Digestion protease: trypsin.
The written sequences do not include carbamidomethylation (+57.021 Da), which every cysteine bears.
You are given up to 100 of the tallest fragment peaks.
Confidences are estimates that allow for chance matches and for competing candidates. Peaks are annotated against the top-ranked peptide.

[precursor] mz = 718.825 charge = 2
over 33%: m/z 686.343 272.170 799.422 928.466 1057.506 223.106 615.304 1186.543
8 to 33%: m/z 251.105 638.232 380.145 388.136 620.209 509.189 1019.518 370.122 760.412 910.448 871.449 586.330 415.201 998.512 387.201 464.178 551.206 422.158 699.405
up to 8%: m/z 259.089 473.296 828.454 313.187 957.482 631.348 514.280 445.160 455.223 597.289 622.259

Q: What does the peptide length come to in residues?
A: 11 residues.

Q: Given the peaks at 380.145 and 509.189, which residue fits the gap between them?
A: Subtraction gives 129.044, which matches the residue mass of glutamate (E) (129.043).

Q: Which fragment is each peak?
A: 223.106 = a2, 251.105 = b2, 259.089 = int(EE), 272.170 = y2, 370.122 = int(EEE-H2O), 380.145 = b3, 387.201 = y3, 388.136 = int(EEE), 509.189 = b4, 597.289 = y4-H2O, 615.304 = y4, 620.209 = b5-H2O, 638.232 = b5, 686.343 = y5, 799.422 = y6, 910.448 = y7-H2O, 928.466 = y7, 1057.506 = y8, 1186.543 = y9

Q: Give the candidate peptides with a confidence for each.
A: SYEEELAK[Succinyl]DPR
Probability: 0.90
Other contenders: -

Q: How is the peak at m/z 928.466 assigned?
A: m/z 928.466 is identified as y7, representing the last 7 residues (ELAKDPR), charge 1+.

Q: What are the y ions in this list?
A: y2, y3, y4, y5, y6, y7, y8 and y9.

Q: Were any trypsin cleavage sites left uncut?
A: None were missed.